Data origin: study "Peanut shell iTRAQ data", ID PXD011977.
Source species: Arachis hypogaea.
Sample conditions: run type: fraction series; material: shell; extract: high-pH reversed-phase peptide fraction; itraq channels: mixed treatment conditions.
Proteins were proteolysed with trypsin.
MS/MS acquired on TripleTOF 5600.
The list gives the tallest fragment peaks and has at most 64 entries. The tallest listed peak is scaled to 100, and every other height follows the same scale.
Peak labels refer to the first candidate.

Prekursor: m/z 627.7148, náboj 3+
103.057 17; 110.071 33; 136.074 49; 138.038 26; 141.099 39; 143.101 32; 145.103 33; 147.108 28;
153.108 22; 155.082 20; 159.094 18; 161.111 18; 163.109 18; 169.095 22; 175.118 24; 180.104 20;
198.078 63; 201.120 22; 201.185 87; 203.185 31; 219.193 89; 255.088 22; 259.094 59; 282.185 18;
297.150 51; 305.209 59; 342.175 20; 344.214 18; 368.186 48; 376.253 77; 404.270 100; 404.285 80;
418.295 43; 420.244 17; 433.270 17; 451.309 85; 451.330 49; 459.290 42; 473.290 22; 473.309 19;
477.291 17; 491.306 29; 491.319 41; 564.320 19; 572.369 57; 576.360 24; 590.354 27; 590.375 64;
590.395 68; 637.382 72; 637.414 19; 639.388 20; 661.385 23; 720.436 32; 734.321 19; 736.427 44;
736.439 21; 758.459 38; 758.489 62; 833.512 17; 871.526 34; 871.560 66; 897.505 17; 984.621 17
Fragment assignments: 637.382 y3 | 897.505 y5 | 404.285 b1 | 491.319 b2 | 590.375 b3 | 758.459 b5 | 871.560 b6 | 984.621 b7 | 473.309 b2-H2O | 572.369 b3-H2O
Top hit: (+304.21)-VSVPALLIM(+15.99)GEK(+304.21)
How sure: secure, 99%
PTMs: an iTRAQ 8-plex tag on the N-terminus, oxidation on M9 and an iTRAQ 8-plex tag on K12 | Molecular formula: C71[13C]14H149N19[15N]2O23S | Theoretical neutral mass: 1880.1266 Da | Precursor mass error: -2.2 ppm | Intensity explained: 20% | Bond coverage: 7 of 11 | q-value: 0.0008 | Neutral mass: 1880.123 Da